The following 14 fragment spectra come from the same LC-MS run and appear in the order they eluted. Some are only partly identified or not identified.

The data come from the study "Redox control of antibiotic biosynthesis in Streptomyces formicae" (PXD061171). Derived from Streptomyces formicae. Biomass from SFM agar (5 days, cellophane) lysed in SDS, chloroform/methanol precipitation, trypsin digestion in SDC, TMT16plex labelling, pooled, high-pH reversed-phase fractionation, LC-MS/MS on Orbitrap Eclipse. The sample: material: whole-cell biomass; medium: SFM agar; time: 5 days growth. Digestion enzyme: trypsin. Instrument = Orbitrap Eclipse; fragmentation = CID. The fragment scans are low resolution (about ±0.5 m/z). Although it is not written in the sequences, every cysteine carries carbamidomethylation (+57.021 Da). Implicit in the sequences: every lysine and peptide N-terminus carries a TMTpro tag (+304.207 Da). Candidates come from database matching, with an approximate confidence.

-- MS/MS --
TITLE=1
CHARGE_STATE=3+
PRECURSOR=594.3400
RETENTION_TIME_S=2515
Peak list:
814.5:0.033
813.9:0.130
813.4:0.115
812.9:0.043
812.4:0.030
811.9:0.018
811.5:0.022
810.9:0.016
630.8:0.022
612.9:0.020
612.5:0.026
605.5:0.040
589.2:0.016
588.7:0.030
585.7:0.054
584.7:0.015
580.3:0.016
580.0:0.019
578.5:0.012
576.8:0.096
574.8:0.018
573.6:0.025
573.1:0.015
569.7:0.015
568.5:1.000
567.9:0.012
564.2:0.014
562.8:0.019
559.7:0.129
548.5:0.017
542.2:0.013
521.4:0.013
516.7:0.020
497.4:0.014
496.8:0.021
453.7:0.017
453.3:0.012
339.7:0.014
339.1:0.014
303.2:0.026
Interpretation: RTDVESPSPGK [35%] / something else [65%]
Peak labels: 303.2: y3++, 496.8: b6++, 605.5: y3

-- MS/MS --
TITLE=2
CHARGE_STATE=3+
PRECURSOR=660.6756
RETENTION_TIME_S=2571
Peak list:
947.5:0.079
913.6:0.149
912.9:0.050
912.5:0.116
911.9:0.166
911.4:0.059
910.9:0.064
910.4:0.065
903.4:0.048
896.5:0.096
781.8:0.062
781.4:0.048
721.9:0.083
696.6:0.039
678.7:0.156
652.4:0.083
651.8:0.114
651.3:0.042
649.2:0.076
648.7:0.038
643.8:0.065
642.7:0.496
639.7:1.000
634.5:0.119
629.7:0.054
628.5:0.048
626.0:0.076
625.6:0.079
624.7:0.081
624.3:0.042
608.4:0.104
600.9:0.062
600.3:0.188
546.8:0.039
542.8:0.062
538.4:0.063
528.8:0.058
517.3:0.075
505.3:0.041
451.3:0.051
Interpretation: ISPQGCHDENSK [99%]
PTMs: only the fixed ones
Monoisotopic mass: 1979.0028 Da
Intensity explained: 24%
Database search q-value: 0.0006
Peak labels: 451.3: y1, 505.3: b2, 517.3: y6++, 538.4: y2, 542.8: b7++, 600.3: b8++, 626.0: y8++, 634.5: y3-H2O, 652.4: y3, 721.9: b10++, 781.4: y4, 896.5: y5, 947.5: b6

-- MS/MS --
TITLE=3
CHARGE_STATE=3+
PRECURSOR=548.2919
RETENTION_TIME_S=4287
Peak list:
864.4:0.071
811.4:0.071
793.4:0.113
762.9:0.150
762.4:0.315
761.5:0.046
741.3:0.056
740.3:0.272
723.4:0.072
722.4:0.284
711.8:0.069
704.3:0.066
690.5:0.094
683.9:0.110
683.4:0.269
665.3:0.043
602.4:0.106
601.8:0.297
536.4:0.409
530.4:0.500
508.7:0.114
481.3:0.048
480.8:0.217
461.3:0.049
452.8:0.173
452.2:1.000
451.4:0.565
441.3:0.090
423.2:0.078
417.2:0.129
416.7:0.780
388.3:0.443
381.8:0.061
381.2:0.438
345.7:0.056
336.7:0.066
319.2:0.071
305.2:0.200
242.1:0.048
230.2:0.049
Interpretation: NGTLAAAGELYGTT [90%]
PTMs: only the fixed ones
Monoisotopic mass: 1641.8535 Da
Intensity explained: 52%
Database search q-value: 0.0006
Peak labels: 381.2: b5++, 423.2: y4-H2O, 441.3: y4, 452.2: b7++, 480.8: b8++, 536.4: b9-H2O++ or y5-H2O, 601.8: b10++, 665.3: y6-H2O, 683.4: y6, 690.5: b4, 711.8: b12++, 722.4: y7-H2O, 723.4: y7-H2O M+1, 740.3: y7, 741.3: y7 M+1, 761.5: b5, 762.4: b13++, 793.4: y8-H2O, 811.4: y8

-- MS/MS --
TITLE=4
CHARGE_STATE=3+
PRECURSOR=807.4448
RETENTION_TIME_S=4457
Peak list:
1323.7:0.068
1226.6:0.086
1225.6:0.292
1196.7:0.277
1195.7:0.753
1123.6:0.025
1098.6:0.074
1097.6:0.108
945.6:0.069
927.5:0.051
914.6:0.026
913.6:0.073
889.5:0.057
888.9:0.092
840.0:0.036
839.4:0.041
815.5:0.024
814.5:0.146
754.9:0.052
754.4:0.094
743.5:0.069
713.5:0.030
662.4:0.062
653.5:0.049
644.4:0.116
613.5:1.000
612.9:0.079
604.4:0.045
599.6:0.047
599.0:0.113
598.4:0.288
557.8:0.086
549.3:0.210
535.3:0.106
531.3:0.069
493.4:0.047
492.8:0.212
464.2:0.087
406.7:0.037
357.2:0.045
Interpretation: AHEAVDGLQPGQVAVIENLR [99%]
PTMs: only the fixed ones
Monoisotopic mass: 2419.3144 Da
Intensity explained: 82%
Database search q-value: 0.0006
Peak labels: 357.2: b4++, 406.7: b5++, 464.2: b6++, 492.8: b7++, 531.3: y4, 549.3: b8++, 598.4: y11++, 613.5: b9++, 644.4: y5, 713.5: b4, 743.5: y6, 754.4: b12++, 814.5: y7, 815.5: y7 M+1, 839.4: b14++, 888.9: b15++, 913.6: y8, 914.6: y8 M+1, 927.5: b6, 1097.6: b8, 1123.6: b19++, 1195.7: y11, 1196.7: y11 M+1, 1225.6: b9, 1226.6: b9 M+1, 1323.7: y12

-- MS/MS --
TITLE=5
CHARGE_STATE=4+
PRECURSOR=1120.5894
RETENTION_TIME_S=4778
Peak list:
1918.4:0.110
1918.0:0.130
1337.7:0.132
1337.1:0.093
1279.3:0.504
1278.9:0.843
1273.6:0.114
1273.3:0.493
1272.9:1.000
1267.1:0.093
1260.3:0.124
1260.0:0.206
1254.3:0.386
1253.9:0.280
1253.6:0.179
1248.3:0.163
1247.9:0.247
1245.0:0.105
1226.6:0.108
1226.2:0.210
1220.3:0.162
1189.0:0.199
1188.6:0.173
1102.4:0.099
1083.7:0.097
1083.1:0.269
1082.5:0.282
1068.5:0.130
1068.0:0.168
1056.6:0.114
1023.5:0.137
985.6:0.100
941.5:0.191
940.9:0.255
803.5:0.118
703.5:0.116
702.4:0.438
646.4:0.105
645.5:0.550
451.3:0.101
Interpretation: HDIDVRPGTDTGAGALPADPDPEAPALIVYTSGTTGPPK selected as M+1 [90%]
PTMs: only the fixed ones
Monoisotopic mass: 4477.3262 Da
Intensity explained: 54%
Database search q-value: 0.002
Peak labels: 451.3: y1, 645.5: y3, 646.4: y3 M+1, 702.4: y4, 703.5: y4 M+1, 803.5: y5, 940.9: b16++, 985.6: b27+++, 1023.5: b6-NH3 or b28+++, 1056.6: b29+++, 1082.5: b19++, 1189.0: b21++, 1226.2: b34+++ or y35-H2O+++, 1260.0: b35+++, 1272.9: b36-H2O+++, 1278.9: b36+++, 1337.1: b24++, 1918.0: b36++

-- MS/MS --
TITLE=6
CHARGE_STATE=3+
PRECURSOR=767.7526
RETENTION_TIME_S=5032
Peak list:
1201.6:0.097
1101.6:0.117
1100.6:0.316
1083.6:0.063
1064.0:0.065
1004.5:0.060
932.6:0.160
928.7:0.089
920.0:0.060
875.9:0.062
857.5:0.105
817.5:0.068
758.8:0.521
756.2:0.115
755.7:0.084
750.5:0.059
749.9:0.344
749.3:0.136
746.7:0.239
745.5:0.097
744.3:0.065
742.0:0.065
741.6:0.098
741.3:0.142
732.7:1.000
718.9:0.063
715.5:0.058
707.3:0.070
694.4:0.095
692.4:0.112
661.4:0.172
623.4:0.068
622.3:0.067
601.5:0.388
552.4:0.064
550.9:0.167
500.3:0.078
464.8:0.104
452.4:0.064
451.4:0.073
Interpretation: AVGEPVAADSPAPTAFLEVR [90%]
PTMs: only the fixed ones
Monoisotopic mass: 2300.2337 Da
Intensity explained: 33%
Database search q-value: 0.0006
Peak labels: 464.8: b7++, 550.9: y10++, 601.5: b10++, 661.4: b4, 817.5: y7-H2O, 857.5: b6, 928.7: b7, 932.6: y8, 1064.0: b19++, 1083.6: y10-NH3, 1100.6: y10, 1101.6: y10 M+1, 1201.6: b10

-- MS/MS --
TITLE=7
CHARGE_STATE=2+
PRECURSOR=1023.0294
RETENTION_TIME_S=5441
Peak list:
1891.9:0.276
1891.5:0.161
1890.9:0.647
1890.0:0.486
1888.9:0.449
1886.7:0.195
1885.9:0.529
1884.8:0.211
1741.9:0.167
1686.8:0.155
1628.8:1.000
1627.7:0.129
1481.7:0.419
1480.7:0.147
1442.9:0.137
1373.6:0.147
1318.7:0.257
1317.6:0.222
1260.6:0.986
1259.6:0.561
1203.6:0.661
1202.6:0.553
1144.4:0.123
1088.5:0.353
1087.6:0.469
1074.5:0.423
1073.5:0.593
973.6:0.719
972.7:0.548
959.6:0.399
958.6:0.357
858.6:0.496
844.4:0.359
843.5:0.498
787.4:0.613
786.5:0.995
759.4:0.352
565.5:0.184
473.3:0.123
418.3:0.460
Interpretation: LFYDDDADLSIIQGR [99%]
PTMs: only the fixed ones
Monoisotopic mass: 2044.0438 Da
Intensity explained: 44%
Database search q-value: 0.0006
Peak labels: 418.3: b1, 473.3: y4, 565.5: b2, 786.5: y7, 787.4: y7 M+1, 843.5: b4, 958.6: b5, 972.7: y9, 1073.5: b6, 1074.5: b6 M+1, 1087.6: y10, 1088.5: y10 M+1, 1144.4: b7, 1202.6: y11, 1259.6: b8, 1317.6: y12, 1480.7: y13, 1627.7: y14

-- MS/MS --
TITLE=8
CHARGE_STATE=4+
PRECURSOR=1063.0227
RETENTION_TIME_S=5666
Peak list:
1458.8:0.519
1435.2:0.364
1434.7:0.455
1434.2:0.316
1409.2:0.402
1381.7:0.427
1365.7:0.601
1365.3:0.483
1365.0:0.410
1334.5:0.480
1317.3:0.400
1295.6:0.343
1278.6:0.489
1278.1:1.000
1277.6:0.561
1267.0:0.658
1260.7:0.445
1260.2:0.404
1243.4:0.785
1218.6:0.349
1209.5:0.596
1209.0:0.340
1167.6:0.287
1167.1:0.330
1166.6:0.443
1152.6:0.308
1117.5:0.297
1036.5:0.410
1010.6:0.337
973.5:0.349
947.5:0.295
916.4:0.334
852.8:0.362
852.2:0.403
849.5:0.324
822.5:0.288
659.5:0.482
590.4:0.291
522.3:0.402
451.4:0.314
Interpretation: VSVLEDAAEYSLIHNGDDVWAYDSASNEAYHAK selected as M+1 [45%] / VSVLEDAAEYSLIHN(deam)GDDVWAYDSASNEAYHAK [35%] / VSVLEDAAEYSLIHNGDDVWAYDSASN(deam)EAYHAK [10%]
Peak labels for the first candidate: 451.4: y1, 522.3: y2, 590.4: b3, 659.5: y3, 822.5: y4, 852.2: y20+++, 916.4: b14++, 947.5: b6, 973.5: b15++, 1117.5: b18++, 1166.6: b19++, 1209.5: y19++, 1218.6: b9, 1278.1: y20++, 1334.5: y21++, 1381.7: y10 or b10, 1434.2: y23++ or b23++

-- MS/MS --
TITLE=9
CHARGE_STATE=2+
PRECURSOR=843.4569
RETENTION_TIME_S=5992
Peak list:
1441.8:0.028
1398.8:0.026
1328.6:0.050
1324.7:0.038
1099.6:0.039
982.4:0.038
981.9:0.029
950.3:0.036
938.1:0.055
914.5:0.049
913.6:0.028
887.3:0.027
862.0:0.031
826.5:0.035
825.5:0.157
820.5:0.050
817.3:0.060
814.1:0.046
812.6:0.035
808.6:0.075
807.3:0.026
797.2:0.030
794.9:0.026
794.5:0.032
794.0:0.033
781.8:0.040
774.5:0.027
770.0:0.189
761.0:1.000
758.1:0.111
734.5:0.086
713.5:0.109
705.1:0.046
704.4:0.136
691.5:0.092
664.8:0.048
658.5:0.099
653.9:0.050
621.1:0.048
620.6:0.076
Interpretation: WGNVVSYTLTIE [45%] / something else [55%]
Peak labels: 761.0: b4, 1324.7: b9

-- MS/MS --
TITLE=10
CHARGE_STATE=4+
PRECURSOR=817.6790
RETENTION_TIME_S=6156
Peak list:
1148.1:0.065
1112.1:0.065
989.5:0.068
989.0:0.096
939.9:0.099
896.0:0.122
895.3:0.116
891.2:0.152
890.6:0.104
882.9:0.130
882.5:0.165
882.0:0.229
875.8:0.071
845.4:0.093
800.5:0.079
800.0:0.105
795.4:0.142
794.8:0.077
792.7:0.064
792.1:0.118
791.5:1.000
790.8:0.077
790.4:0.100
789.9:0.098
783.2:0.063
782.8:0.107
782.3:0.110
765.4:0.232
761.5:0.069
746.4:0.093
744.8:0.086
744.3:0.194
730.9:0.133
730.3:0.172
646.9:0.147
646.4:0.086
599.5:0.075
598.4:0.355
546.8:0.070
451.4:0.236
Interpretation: DAITSGLEVTWTTTPTQWGN(deam)GFFK selected as M+1 [75%] / something else [25%]
Peak labels: 451.4: y1, 598.4: y2, 599.5: y2 M+1, 790.4: b12++, 845.4: y12++, 882.0: b14-H2O++, 891.2: b14++, 896.0: y13++, 939.9: b15++, 989.0: y14++

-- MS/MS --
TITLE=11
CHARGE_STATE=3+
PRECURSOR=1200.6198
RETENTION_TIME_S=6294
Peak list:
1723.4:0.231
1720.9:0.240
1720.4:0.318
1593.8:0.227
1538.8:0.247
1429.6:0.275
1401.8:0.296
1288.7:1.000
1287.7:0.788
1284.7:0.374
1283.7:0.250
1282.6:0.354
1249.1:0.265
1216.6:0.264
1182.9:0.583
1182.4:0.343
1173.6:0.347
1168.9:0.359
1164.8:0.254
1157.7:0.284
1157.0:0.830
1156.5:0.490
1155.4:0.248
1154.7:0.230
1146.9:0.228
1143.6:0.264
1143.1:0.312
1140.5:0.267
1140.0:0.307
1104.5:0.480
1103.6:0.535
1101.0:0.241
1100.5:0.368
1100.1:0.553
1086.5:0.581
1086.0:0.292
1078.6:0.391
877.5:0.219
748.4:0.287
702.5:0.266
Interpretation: SQIDEYLEFYGGAGVQHIALATNDIVESVR selected as M+1 [80%] / SQIDEYLEFYGGAGVQHIALATN(deam)DIVESVR [5%] / something else [15%]
Peak labels for the first candidate: 702.5: y6, 748.4: b4, 877.5: b5, 1086.0: y21++, 1086.5: y10-NH3, 1100.1: b17++, 1103.6: y10, 1157.0: b18++, 1216.6: y11, 1249.1: b20++, 1282.6: b8, 1283.7: b8 M+1, 1284.7: b21++, 1287.7: y12, 1401.8: a9, 1429.6: b9

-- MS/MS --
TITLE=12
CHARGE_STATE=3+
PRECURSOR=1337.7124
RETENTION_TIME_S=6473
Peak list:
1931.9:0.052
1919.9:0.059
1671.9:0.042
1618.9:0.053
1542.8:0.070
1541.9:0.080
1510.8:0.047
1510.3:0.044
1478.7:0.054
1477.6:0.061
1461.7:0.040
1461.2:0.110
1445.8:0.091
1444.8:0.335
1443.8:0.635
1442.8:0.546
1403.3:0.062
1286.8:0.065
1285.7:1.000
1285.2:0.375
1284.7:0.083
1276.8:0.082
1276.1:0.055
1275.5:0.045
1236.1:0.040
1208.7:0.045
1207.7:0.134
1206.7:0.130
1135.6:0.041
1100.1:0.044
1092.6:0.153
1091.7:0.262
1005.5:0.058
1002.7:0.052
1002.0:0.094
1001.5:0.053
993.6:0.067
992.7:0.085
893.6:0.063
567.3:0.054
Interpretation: FGLTGLVVDPDAQGQQAPVAAEVPAGPYDALLEAAVR selected as M+1 [30%] / FGLTGLVVDPDAQ(deam)GQQAPVAAEVPAGPYDALLEAAVR [15%] / FGLTGLVVDPDAQGQ(deam)QAPVAAEVPAGPYDALLEAAVR [10%] / FGLTGLVVDPDAQGQQ(deam)APVAAEVPAGPYDALLEAAVR [10%] / something else [35%]
Peak labels for the first candidate: 893.6: b6, 992.7: b7, 993.6: b7 M+1, 1002.0: b17++, 1091.7: b8, 1092.6: b8 M+1, 1135.6: b20++, 1206.7: b9, 1285.2: b23++, 1285.7: b10-H2O, 1286.8: b10-H2O M+1, 1442.8: y14, 1541.9: y15, 1542.8: y15 M+1

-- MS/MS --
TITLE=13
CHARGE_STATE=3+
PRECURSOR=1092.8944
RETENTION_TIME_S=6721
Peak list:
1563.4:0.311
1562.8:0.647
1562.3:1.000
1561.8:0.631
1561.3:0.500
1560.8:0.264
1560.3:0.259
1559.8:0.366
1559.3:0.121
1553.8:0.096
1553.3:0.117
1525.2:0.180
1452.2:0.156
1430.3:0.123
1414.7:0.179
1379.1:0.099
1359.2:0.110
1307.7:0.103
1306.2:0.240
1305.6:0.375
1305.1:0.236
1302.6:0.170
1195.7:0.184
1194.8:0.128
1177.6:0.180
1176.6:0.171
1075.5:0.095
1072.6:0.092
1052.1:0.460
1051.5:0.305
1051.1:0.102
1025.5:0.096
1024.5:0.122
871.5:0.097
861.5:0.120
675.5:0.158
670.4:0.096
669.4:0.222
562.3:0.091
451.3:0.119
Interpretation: AGEIWYAVLTGGELAQDASFSDFAK with a sodium ion in place of a proton (+21.982 Da) (unlocalised) [40%] / something else [60%]
Peak labels: 451.3: y1, 562.3: b3, 669.4: y3, 670.4: y3 M+1, 675.5: b4, 861.5: b5, 871.5: y5, 1024.5: b6, 1025.5: b6 M+1, 1051.5: b17++, 1176.6: y8, 1194.8: b8 or b20-H2O++, 1305.1: b22++, 1307.7: b9

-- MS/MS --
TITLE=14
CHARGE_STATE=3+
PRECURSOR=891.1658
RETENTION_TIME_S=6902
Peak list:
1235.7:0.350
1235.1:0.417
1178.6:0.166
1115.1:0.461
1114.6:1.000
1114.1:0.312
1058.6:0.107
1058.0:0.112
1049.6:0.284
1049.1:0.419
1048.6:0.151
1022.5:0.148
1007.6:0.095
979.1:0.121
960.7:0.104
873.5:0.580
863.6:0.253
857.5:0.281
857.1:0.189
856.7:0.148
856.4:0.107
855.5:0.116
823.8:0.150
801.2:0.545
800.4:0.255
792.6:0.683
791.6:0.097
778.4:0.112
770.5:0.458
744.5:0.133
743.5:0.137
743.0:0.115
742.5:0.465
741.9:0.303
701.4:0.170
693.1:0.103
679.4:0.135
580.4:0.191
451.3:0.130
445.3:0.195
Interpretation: VEVAGDAIVAATVVLQDSAIQLQG [60%] / something else [40%]
Peak labels: 445.3: y4, 701.4: b12++, 741.9: b13-H2O++, 791.6: b14-H2O++, 800.4: b14++, 857.1: b15++, 1022.5: b18++, 1048.6: b19-H2O++, 1058.0: b19++, 1114.6: b20++, 1178.6: b21++, 1235.1: b22++